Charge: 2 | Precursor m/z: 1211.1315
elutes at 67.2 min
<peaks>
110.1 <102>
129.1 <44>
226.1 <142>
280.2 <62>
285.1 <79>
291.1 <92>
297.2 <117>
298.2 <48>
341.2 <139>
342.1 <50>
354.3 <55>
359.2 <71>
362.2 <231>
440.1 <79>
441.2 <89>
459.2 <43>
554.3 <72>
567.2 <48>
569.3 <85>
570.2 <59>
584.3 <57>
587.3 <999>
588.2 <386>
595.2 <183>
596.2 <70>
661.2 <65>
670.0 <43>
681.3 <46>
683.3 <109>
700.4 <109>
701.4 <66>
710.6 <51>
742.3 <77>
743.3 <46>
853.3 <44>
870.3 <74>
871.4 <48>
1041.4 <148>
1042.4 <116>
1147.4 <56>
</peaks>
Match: [Acetyl]-SQTVHFQGNPVTVANVIPQAGSK, 0.90
Precursor mass error: +1.5 ppm | Explained intensity: 75% | Backbone bonds with an ion: 9 of 22 | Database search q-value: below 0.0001 | Observed mass: 2420.248 Da | Residues whose order the peaks leave open: S1-T3, V4-H5, G8-N9, P10-V16, P18-Q19, G21-K23
Identified fragments: 291.1 (y_3), 362.2 (y_4), 587.3 (y_6), 700.4 (y_7), 359.2 (b_3), 595.2 (b_5), 742.3 (b_6), 870.3 (b_7), 1041.4 (b_9), 129.1 (y_1-H2O), 569.3 (y_6-H2O), 683.3 (y_7-NH3), 341.2 (b_3-H2O), 440.1 (b_4-H2O), 441.2 (b_4-NH3), 853.3 (b_7-NH3), 567.2 (a_5), 110.1 (H immonium), 588.2 (y_6 13C), 596.2 (b_5 13C), 743.3 (b_6 13C), 871.4 (b_7 13C), 1042.4 (b_9 13C)

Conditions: The sample was prepared from Salmonella phage SPN3US. Recorded for this sample: material: cells; medium: M9CA medium with glucose. Digestion protease: trypsin. The peptides were measured on Orbitrap Fusion Lumos. Expect fragment mass errors of up to 0.5 m/z.